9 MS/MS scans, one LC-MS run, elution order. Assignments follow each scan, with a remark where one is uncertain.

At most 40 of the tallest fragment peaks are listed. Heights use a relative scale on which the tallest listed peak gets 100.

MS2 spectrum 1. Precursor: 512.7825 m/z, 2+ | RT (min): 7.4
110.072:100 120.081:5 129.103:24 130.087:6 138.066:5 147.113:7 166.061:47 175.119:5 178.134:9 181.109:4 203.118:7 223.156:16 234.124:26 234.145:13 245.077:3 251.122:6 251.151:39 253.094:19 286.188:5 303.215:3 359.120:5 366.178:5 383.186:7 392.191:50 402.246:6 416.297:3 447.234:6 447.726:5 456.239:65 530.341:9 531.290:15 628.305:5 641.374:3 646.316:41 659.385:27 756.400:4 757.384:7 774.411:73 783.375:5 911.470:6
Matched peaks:
| m/z | ion |
|---|---|
| 110.07 | H immonium |
| 774.41 | y6 |
| 456.24 | y7++ |
| 251.15 | b2 |
| 659.39 | y5 |
| 129.10 | y1-H2O |
| 253.09 | HD internal |
| 223.16 | a2 |
| 530.34 | y4 |
| 757.38 | y6-NH3 |
| 147.11 | y1 |
| 130.09 | y1-NH3 |
| 911.47 | y7 |
| 447.23 | y7-H2O++ |
| 359.12 | DEN internal |
| 366.18 | b3 |
| 447.73 | y7-NH3++ |
| 286.19 | y2-NH3 |
| 756.40 | y6-H2O |
| 303.22 | y2 |
| 641.37 | y5-H2O |
| 245.08 | DE internal |
| 416.30 | y3 |
Candidate: IHDENLRK (99%)
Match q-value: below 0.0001; Observed mass: 1023.550 Da; Residues whose order the peaks leave open: none

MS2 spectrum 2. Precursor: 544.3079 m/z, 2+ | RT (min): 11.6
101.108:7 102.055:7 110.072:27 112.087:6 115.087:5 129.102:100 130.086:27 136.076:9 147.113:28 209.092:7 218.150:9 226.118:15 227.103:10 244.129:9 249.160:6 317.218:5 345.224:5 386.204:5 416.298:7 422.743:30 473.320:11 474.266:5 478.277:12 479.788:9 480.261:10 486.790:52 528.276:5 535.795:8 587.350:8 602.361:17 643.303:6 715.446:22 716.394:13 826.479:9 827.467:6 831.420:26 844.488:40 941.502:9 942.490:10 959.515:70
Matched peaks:
| m/z | ion |
|---|---|
| 129.10 | y1-H2O |
| 959.52 | y8 |
| 844.49 | y7 |
| 147.11 | y1 |
| 130.09 | y1-NH3 |
| 715.45 | y6 |
| 602.36 | y5 |
| 226.12 | b2-H2O |
| 473.32 | y4 |
| 227.10 | b2-NH3 |
| 480.26 | y8++ |
| 942.49 | y8-NH3 |
| 218.15 | y2 |
| 244.13 | b2 |
| 826.48 | y7-H2O |
| 941.50 | b8 |
| 535.80 | precursor-NH3++ |
| 101.11 | a1 |
| 102.06 | E immonium |
| 827.47 | y7-NH3 |
| 112.09 | R-NH3 immonium |
| 386.20 | b6++ |
| 528.28 | ELER internal |
| 317.22 | y3 |
Candidate: KDELERVAK (99%)
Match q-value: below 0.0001; Observed mass: 1086.601 Da; Residues whose order the peaks leave open: none

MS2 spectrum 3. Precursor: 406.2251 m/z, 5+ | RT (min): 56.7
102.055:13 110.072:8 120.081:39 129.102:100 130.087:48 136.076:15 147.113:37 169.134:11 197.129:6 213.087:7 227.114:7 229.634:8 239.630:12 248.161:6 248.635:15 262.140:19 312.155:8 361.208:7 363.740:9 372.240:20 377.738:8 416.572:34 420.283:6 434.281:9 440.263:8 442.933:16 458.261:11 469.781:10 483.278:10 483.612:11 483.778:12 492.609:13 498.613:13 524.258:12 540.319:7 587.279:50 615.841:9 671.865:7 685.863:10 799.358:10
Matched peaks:
| m/z | ion |
|---|---|
| 129.10 | y1-H2O |
| 130.09 | y1-NH3 |
| 120.08 | F immonium |
| 147.11 | y1 |
| 262.14 | y2 |
| 102.06 | a1 |
| 524.26 | b4 |
| 458.26 | y4 |
| 685.86 | b11++ |
| 312.16 | PVD internal |
| 229.63 | y4++ |
| 110.07 | H immonium |
| 361.21 | y3 |
Candidate: ERTHFTVRLTEAKPVDK (90%)
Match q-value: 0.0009; Observed mass: 2026.089 Da; Residues whose order the peaks leave open: E1-H4, F5-E11, A12-K13

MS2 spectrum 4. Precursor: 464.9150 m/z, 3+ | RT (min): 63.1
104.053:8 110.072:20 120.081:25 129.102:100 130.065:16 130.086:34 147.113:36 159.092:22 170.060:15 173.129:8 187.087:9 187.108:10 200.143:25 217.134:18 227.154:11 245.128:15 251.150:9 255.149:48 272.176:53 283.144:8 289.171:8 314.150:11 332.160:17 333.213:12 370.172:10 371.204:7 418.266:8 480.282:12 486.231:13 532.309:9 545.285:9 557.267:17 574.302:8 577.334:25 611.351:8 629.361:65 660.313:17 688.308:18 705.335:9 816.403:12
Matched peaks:
| m/z | ion |
|---|---|
| 129.10 | y1-H2O |
| 147.11 | y1 |
| 130.09 | y1-NH3 |
| 577.33 | y5 |
| 120.08 | F immonium |
| 688.31 | b6 |
| 660.31 | a6 |
| 557.27 | b5 |
| 332.16 | PFS internal |
| 486.23 | b4 |
| 333.21 | y3 |
| 816.40 | b7 |
| 480.28 | y4 |
| 314.15 | PFS-H2O internal |
| 187.11 | a2 |
| 289.17 | y5++ |
| 104.05 | M immonium |
| 371.20 | b3 |
Candidate: DVRDAMKPFSVK (99%)
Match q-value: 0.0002; Observed mass: 1391.723 Da; Residues whose order the peaks leave open: D1-R3, S10-V11

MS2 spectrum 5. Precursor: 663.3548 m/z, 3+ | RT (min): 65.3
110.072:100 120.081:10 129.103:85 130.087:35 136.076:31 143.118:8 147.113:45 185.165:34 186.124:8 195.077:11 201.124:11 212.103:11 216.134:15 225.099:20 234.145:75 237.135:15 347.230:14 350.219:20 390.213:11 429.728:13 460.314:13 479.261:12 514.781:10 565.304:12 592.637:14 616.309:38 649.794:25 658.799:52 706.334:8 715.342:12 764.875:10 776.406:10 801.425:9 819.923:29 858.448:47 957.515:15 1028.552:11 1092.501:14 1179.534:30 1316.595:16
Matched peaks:
| m/z | ion |
|---|---|
| 110.07 | H immonium |
| 129.10 | y1-H2O |
| 234.15 | y2 |
| 147.11 | y1 |
| 130.09 | y1-NH3 |
| 185.17 | a2 |
| 819.92 | y15++ |
| 350.22 | b3 |
| 225.10 | HS internal |
| 216.13 | y2-H2O |
| 237.14 | VH internal |
| 592.64 | y16+++ |
| 347.23 | y3 |
| 460.31 | y4 |
| 201.12 | IS internal |
| 764.88 | b14++ |
| 776.41 | y14++ |
Candidate: IVHSSMTRAVETTDIISK (90%)
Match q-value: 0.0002; Observed mass: 1987.043 Da; Residues whose order the peaks leave open: I1-V2, S5-D14

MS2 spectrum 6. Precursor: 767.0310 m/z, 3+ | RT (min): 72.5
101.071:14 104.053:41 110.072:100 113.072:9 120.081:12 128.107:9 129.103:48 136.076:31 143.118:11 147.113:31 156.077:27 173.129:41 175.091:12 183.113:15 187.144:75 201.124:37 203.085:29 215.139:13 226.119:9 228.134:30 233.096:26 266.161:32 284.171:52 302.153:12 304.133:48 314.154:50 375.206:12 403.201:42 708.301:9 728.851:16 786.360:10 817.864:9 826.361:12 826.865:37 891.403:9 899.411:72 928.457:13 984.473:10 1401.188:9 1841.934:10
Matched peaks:
| m/z | ion |
|---|---|
| 110.07 | H immonium |
| 899.41 | y15++ |
| 284.17 | y2 |
| 314.15 | b3-H2O |
| 129.10 | y1-H2O |
| 304.13 | TMA internal |
| 403.20 | b4 |
| 104.05 | M immonium |
| 173.13 | a2 |
| 201.12 | b2 |
| 266.16 | y2-H2O |
| 147.11 | y1 |
| 203.09 | MA internal |
| 233.10 | TM internal |
| 728.85 | y12++ |
| 183.11 | b2-H2O |
| 375.21 | a4 |
| 175.09 | MA-CO internal |
| 302.15 | MAV internal |
| 786.36 | y13++ |
| 984.47 | y17++ |
Candidate: VTMAVPEDLREAC[Carbamidomethyl]SNENVHK (90%)
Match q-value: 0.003; Observed mass: 2298.071 Da; Residues whose order the peaks leave open: V1-T2, P6-E7, L9-V18

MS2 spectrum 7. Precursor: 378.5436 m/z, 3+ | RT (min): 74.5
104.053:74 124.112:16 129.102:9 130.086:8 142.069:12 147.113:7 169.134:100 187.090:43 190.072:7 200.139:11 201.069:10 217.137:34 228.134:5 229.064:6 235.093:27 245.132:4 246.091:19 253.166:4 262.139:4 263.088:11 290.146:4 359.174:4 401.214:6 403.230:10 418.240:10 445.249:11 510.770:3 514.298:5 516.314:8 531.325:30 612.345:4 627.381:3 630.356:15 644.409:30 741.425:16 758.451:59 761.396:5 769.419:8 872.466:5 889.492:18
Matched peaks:
| m/z | ion |
|---|---|
| 104.05 | M immonium |
| 758.45 | y6 |
| 217.14 | a2 |
| 531.33 | y4 |
| 644.41 | y5 |
| 235.09 | MM-CO internal |
| 246.09 | MN internal |
| 889.49 | y7 |
| 741.43 | y6-NH3 |
| 263.09 | MM internal |
| 445.25 | y7++ |
| 200.14 | NL-CO internal |
| 418.24 | y3 |
| 129.10 | y1-H2O |
| 130.09 | y1-NH3 |
| 147.11 | y1 |
| 401.21 | y3-NH3 |
| 228.13 | NL internal |
| 514.30 | y4-NH3 |
| 872.47 | y7-NH3 |
| 359.17 | MNL internal |
| 245.13 | b2 |
| 262.14 | y2 |
| 510.77 | y8++ |
| 627.38 | y5-NH3 |
Candidate: LMMNLLRDK (99%)
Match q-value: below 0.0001; Observed mass: 1132.609 Da; Residues whose order the peaks leave open: none

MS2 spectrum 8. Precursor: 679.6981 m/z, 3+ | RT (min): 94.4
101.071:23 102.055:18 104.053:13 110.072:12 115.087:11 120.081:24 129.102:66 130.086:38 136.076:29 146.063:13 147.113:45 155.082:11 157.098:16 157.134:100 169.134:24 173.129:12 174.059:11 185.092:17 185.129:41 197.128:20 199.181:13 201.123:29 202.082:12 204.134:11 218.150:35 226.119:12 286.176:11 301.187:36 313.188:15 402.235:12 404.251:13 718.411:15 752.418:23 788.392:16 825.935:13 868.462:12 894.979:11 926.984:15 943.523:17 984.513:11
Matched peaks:
| m/z | ion |
|---|---|
| 157.13 | a2 |
| 129.10 | y1-H2O |
| 147.11 | y1 |
| 185.13 | b2 |
| 130.09 | y1-NH3 |
| 218.15 | y2 |
| 201.12 | y2-NH3 |
| 120.08 | F immonium |
| 752.42 | y14++ |
| 101.07 | Q immonium |
| 185.09 | SP internal |
| 943.52 | y9 |
| 157.10 | SP-CO internal |
| 718.41 | y7 |
| 926.98 | y17++ |
| 104.05 | M immonium |
| 404.25 | y4 |
| 825.94 | y15++ |
| 226.12 | PQ internal |
| 202.08 | NS internal |
| 894.98 | y17-CH4SO++ |
| 286.18 | b3 |
Candidate: ALTTM[Oxidation]GFRLSPQTVNSVAK (99%)
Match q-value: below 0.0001; Observed mass: 2036.072 Da; Residues whose order the peaks leave open: A1-L2, G6-S10, P11-Q12, T13-N15, S16-V17

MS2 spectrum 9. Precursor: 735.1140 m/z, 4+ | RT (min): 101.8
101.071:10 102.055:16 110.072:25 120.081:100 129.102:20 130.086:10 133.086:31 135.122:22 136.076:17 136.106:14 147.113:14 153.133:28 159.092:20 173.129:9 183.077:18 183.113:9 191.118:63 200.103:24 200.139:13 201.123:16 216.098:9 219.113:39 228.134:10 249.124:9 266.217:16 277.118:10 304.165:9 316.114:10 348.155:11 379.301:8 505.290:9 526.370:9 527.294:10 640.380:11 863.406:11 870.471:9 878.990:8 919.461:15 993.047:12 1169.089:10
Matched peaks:
| m/z | ion |
|---|---|
| 200.10 | b2 |
| 129.10 | y1-H2O |
| 159.09 | W immonium |
| 183.08 | b2-NH3 |
| 102.06 | E immonium |
| 919.46 | y8 |
| 147.11 | y1 |
| 101.07 | Q immonium |
| 130.09 | y1-NH3 |
| 1169.09 | y22++ |
| 505.29 | y4 |
Candidate: AQNTWGC[Carbamidomethyl]GSSLRTALINSTGEEVAMRK (60%)
Observed mass: 2936.427 Da

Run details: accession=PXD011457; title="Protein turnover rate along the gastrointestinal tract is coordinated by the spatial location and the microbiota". This sample is of Mus musculus origin. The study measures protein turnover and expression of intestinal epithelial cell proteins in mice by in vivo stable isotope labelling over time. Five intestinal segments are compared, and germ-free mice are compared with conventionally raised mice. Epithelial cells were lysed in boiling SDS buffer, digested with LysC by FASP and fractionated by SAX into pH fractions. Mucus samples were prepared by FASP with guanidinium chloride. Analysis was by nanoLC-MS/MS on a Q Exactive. Sample conditions: fraction: SAX fraction pH 11. MS2 fragmentation method: HCD.